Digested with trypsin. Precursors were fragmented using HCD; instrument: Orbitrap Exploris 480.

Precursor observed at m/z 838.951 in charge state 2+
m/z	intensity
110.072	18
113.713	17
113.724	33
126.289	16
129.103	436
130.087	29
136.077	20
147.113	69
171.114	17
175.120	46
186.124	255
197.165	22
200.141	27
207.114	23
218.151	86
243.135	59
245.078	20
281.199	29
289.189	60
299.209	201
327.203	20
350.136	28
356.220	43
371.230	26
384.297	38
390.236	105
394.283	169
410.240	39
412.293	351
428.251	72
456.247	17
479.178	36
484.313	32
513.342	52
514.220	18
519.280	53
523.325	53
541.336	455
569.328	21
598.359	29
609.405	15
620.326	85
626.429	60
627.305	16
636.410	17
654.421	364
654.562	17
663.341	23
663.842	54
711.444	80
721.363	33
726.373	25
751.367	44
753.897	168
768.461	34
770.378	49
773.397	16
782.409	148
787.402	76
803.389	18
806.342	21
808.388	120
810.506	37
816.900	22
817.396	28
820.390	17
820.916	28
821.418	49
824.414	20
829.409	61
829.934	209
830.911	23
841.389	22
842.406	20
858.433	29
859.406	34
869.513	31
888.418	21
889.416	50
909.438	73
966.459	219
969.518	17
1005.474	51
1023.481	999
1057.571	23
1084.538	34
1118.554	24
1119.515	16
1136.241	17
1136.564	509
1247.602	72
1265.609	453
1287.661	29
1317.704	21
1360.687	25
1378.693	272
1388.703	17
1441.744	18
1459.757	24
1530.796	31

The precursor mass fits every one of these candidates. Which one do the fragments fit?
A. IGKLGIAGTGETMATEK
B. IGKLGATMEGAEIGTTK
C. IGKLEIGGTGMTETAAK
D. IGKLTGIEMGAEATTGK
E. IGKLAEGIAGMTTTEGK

The answer is C, IGKLEIGGTGMTETAAK.

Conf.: 0.99
Ions assigned: 1023.481 y11; 1136.564 y12; 541.336 b5; 1265.609 y13; 129.103 y1-H2O; 654.421 b6; 412.293 b4; 1378.693 y14; 186.124 int(GK); 966.459 y10; 299.209 b3; 394.283 b4-H2O; 753.897 y15^2; 782.409 y16^2; 808.388 y8; 390.236 y4; 218.151 y2; 620.326 y6; 711.444 b7; 909.438 y9; 428.251 int(GKLE); 1247.602 y13-H2O; 147.113 y1; 626.429 a6; 289.189 y3; 243.135 int(LE); 523.325 b5-H2O; 519.280 y5; 513.342 a5; 1005.474 y11-H2O; 751.367 y7; 356.220 int(LEI); 384.297 a4; 768.461 b8; 484.313 int(KLEI); 1530.796 b16; 869.513 b9; 1287.661 b13; 281.199 b3-H2O; 130.087 y1-NH3; 200.141 y2-H2O; 371.230 int(KLE); 1360.687 y14-H2O; 1459.757 b15; 1118.554 y12-H2O; 1057.571 b11; 1441.744 b15-H2O; 1388.703 b14; 636.410 b6-H2O; 171.114 b2; 773.397 y16-H2O^2